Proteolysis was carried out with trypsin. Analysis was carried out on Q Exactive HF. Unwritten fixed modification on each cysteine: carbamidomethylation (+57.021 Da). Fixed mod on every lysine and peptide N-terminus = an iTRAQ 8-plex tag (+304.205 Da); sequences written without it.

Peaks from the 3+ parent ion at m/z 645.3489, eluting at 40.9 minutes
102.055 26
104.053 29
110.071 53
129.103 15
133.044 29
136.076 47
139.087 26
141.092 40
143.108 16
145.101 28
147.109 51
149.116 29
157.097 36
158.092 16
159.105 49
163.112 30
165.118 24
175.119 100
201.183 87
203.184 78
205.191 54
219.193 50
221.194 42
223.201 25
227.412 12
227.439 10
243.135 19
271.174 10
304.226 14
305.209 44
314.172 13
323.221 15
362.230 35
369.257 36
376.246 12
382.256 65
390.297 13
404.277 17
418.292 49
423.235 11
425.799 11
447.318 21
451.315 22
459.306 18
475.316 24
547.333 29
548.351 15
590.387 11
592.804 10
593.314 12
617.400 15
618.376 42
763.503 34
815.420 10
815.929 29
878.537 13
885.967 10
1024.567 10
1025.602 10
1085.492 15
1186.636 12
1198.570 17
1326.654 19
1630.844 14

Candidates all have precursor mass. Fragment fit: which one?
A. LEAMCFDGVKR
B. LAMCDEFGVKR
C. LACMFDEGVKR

Candidate A.

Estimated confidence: 99%
Fragment assignments:
102.06  imm E
104.05  imm M
133.04  imm C(cam)
158.09  y1-NH3
175.12  y1
305.21  intact tag
382.26  y4(2+)
390.30  a1
418.29  b1
547.33  b2
590.39  a3
593.31  y7(2+)
618.38  b3
763.50  y4
878.54  y5
1025.60  y6